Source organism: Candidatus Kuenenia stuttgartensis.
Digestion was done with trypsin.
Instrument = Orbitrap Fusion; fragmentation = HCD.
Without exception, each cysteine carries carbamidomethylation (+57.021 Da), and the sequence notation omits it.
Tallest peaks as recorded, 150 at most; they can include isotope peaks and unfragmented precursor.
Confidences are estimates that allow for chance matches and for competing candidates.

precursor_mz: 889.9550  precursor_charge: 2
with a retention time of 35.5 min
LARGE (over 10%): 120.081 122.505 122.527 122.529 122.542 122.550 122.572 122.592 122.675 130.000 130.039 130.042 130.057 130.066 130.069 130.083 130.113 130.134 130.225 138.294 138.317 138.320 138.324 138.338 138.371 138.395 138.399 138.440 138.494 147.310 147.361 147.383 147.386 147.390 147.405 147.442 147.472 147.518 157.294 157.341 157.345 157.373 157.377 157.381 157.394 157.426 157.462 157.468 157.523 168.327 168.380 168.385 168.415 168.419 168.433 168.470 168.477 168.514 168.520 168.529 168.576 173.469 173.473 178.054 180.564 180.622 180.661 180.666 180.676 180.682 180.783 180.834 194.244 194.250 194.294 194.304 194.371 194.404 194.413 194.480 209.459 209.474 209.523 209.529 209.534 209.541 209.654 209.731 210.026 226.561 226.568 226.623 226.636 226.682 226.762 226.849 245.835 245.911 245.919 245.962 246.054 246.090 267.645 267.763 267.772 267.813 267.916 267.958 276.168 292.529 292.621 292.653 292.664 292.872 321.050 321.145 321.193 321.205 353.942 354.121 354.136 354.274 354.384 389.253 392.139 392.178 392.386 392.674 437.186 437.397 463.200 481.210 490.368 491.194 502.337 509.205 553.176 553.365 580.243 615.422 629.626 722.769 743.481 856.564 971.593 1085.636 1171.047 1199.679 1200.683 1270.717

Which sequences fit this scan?
- (pyro)-QYSFANNDLQLIITR (99%)

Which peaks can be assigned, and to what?
389.25 [y3]; 1199.68 [y10]; 120.08 [imm. F]; 502.34 [y4]; 1085.64 [y9]; 276.17 [y2]; 1270.72 [y11]; 615.42 [y5]; 856.56 [y7]; 743.48 [y6]; 971.59 [y8]; 491.19 [b4-H2O]; 509.21 [b4]; 580.24 [b5]; 1200.68 [y10 M+1]; 481.21 [a4]

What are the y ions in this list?
y2, y3, y4, y5, y6, y7, y8, y9, y10 and y11.

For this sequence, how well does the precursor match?
The mass error is -2.5 ppm, as the calculated m/z is 889.9572.

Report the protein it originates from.
Similar to ResB-like c-type cytochrome synthesis protein (resB, Q1PZJ2, Kuenenia stuttgartiensis), residues 454 to 468.

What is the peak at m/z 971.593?
m/z 971.593 is due to y8, that is, the last 8 residues (DLQLIITR), charge 1+.